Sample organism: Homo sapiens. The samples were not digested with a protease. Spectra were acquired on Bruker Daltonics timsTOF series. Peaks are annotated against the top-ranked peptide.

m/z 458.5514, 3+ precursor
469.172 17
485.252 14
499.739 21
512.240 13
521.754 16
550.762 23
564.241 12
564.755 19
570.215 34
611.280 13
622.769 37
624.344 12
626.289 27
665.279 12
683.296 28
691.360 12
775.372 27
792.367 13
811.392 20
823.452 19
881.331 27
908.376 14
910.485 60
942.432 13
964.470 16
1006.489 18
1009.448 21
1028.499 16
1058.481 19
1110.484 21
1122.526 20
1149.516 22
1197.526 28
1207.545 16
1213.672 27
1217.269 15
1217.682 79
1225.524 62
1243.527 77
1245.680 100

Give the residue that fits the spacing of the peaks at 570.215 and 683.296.
The residue mass of leucine or isoleucine (L/I) is 113.084, which matches the gap of 113.081.

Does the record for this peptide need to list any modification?
The answer is no.

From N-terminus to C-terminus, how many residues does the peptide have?
Length: 11 residues.

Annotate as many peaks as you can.
691.360 (y5); 469.172 (b4); 570.215 (b5 +T); 683.296 (b6 +L); 811.392 (b7 +K); 942.432 (b8 +M); 564.755 (b9(2+) +W); 665.279 (b6-H2O); 1110.484 (b9-H2O); 1225.524 (b10-NH3)

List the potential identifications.
SEDHTLKMWNL (0.99)